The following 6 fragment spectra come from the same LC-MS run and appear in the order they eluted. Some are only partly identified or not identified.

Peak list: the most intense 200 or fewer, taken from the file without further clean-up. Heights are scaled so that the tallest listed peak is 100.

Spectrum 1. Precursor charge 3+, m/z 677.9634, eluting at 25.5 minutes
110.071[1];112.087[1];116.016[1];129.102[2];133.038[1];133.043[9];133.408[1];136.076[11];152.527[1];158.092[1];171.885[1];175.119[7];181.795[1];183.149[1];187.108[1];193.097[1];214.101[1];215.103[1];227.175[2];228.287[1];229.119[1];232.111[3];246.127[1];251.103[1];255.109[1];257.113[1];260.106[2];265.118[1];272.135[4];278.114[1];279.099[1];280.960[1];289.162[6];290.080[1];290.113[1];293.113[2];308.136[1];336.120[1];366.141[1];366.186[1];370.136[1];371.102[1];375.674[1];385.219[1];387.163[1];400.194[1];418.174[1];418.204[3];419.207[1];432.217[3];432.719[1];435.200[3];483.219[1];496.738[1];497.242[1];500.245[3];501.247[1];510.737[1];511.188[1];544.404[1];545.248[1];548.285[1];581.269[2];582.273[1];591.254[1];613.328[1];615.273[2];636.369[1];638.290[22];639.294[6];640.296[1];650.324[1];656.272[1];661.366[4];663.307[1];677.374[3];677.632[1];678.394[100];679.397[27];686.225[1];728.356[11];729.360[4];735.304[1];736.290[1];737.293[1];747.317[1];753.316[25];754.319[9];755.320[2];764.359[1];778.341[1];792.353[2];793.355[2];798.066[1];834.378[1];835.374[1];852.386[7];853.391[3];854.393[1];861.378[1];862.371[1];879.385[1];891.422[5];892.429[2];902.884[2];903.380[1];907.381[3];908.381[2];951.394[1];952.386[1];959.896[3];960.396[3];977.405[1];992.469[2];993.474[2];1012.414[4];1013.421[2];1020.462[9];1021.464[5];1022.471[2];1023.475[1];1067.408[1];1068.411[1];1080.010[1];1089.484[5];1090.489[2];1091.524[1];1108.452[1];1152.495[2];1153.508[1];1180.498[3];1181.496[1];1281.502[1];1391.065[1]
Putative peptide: LN(+0.98)DRLDYEC(+57.02)VDGYENR (90%)
Modified residues: deamidation on N2 and carbamidomethylation on C9 | Calculated monoisotopic mass: 2030.8640 Da
What each peak is:
112.09  imm. R-NH3
133.04  imm. C(cam)
136.08  imm. Y
158.09  y1-NH3
175.12  y1
187.11  internal VD-CO
215.10  internal VD
229.12  b2
232.11  internal C(+57.02)V-CO
251.10  internal DY-CO
260.11  internal C(+57.02)V
265.12  internal YE-CO
272.14  y2-NH3
279.10  internal DY
289.16  y2
290.08  internal EC(+57.02)
293.11  internal YE
336.12  internal DGY
385.22  internal DRL
387.16  internal N(+0.98)DR
400.19  y3-H2O
418.20  y3
419.21  y3+i
483.22  b4-NH3
500.25  b4
501.25  b4+i
510.74  b8^2
548.29  internal RLDY
581.27  y4
582.27  y4+i
613.33  b5
638.29  y5
639.29  y5+i
640.30  y5+2i
728.36  b6
729.36  b6+i
735.30  y6-H2O
736.29  y6-NH3
737.29  y6-NH3+i
753.32  y6
754.32  y6+i
755.32  y6+2i
834.38  y7-H2O
835.37  y7-H2O+i
852.39  y7
853.39  y7+i
854.39  y7+2i
891.42  b7
892.43  b7+i
959.90  y15^2
960.40  y15^2+i
992.47  a8
993.47  a8+i
1012.41  y8
1013.42  y8+i
1020.46  b8
1021.46  b8+i
1022.47  b8+2i
1023.48  b8+3i
1152.50  a9
1153.51  a9+i
1180.50  b9
1181.50  b9+i

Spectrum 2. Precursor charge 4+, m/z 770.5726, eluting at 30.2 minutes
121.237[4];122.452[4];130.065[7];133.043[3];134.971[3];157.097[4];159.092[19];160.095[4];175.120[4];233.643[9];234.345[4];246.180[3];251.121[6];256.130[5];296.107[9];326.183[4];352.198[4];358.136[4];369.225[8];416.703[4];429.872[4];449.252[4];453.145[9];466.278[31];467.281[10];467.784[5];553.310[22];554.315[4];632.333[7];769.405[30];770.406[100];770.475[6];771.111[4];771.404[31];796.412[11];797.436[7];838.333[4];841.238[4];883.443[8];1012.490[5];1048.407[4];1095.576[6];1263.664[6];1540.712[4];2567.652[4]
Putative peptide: C(+57.02)YEGYSLQNDQNTMTC(+57.02)TESGWSPPPR as its M+1 isotope (85%)
Modified residues: carbamidomethylation on C1 and carbamidomethylation on C16 | Calculated monoisotopic mass: 3077.2590 Da | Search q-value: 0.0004
What each peak is:
133.04  a1
159.09  imm. W
160.10  imm. W+i
175.12  y1
233.64  y4^2
296.11  a2
352.20  y3-NH3
358.14  internal QND
369.23  y3
449.25  y4-NH3
453.15  b3
466.28  y4
467.28  y4+i
553.31  y5
554.32  y5+i
796.41  y7
883.44  y8
1012.49  y9

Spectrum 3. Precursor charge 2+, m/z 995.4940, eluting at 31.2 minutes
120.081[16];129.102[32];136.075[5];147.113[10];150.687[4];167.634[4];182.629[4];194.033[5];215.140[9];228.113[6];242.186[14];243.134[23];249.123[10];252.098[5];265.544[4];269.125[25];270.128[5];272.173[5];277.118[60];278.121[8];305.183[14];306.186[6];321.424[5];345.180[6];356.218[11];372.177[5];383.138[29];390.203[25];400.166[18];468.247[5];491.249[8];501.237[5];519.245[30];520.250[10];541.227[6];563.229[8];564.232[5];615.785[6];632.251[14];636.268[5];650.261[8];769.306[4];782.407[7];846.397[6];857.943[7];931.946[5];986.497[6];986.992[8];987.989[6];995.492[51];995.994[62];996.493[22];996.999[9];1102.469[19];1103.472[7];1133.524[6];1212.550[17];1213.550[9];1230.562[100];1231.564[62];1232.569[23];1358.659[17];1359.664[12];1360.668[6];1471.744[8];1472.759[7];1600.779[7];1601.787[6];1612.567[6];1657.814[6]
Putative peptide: FELELKPTGEVEQYSAK, carrying a sodium ion in place of a proton (+21.982 Da) at an undetermined site (90%)
What each peak is:
120.08  imm. F
129.10  y1-H2O
136.08  imm. Y
147.11  y1
215.14  internal EL-CO
242.19  internal LK
243.13  internal EL
249.12  a2
277.12  b2
278.12  b2+i
305.18  y3
306.19  y3+i
356.22  internal LEL
372.18  internal ELE
390.20  b3
468.25  y4
491.25  a4
501.24  b4-H2O
519.25  b4
520.25  b4+i
615.79  y11^2
846.40  y7
986.50  precursor-H2O^2
986.99  precursor-H2O^2+i
995.49  precursor^2
995.99  precursor^2+i
996.49  precursor^2+2i
997.00  precursor^2+3i
1212.55  y11-H2O
1213.55  y11-H2O+i
1230.56  y11
1231.56  y11+i
1232.57  y11+2i
1358.66  y12
1359.66  y12+i
1360.67  y12+2i
1471.74  y13
1472.76  y13+i
1600.78  y14
1601.79  y14+i

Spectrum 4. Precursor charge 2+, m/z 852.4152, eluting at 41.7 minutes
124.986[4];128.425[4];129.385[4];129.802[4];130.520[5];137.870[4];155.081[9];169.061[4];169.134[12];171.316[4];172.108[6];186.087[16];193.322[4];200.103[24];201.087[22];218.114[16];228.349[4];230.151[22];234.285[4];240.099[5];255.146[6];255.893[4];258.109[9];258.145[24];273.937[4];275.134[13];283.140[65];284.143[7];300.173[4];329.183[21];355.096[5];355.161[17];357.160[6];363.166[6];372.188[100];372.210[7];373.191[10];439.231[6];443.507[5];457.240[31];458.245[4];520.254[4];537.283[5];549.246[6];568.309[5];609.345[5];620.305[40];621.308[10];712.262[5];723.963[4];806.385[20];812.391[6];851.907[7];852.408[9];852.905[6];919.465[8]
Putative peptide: (+57.02)-SIAQYWLGC(+57.02)PVPGQA (75%)
What each peak is:
155.08  internal PG
186.09  internal GQ
200.10  y2-H2O
201.09  y2-NH3
218.11  y2
230.15  a2
258.11  y3-NH3
258.15  b2
275.13  y3
283.14  internal PGQ
284.14  internal PGQ+i
300.17  internal WL
329.18  b3
355.16  y4-NH3
357.16  internal C(+57.02)PV
363.17  internal AQY
372.19  y4
373.19  y4+i
439.23  b4-H2O
457.24  b4
458.25  b4+i
520.25  internal YWLG
549.25  internal AQYW
568.31  y6
620.31  b5
621.31  b5+i
806.39  b6
852.41  precursor^2
852.91  precursor^2+i
919.47  b7

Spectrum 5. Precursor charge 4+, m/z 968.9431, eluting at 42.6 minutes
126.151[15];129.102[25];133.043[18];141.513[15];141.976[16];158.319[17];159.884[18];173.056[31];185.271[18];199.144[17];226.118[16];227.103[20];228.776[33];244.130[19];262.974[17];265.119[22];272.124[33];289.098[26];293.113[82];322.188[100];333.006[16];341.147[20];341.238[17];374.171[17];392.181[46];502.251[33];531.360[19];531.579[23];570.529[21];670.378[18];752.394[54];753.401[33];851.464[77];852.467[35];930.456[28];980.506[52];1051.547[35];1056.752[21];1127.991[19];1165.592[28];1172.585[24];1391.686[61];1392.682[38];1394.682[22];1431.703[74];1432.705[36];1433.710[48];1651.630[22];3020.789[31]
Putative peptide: DGVGDAC(+57.02)QGDFDADKVVDKIDVC(+57.02)PENAEVTLTDFR as its M+2 isotope (90%)
Modified residues: carbamidomethylation on C7 and carbamidomethylation on C23 | Calculated monoisotopic mass: 3869.7360 Da | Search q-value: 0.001
What each peak is:
133.04  imm. C(cam)
173.06  b2
244.13  a3
272.12  b3
322.19  y2
341.15  internal PEN
752.39  y6
753.40  y6+i
851.46  y7
852.47  y7+i
980.51  y8
1051.55  y9
1165.59  y10
1391.69  y12
1392.68  y12+i

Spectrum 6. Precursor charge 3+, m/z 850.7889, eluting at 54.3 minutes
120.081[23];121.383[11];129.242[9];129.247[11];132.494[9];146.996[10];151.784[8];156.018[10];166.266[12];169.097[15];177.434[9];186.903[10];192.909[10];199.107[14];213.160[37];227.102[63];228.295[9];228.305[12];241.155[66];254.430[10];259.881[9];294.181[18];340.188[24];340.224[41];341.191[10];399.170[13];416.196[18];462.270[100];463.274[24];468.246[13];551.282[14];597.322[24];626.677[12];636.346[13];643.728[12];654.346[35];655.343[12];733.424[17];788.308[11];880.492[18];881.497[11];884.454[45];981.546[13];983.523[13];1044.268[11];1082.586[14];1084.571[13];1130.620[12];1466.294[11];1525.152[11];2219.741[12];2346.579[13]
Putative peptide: (+26.02)-TLVEQGFTVPEIQTTFGTIPAFK (40%)
What each peak is:
120.08  imm. F
169.10  internal PA
199.11  internal PE-CO
213.16  a2
227.10  internal PE
241.16  b2
294.18  y2
340.19  internal PEI
340.22  b3
341.19  internal PEI+i
462.27  y4
463.27  y4+i
468.25  internal PEIQ
597.32  b5
654.35  b6
733.42  y7
880.49  y8
881.50  y8+i
884.45  b8-H2O
981.55  y9
983.52  b9-H2O
1082.59  y10

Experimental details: Protein digestion was performed with trypsin. Data were collected on Q Exactive.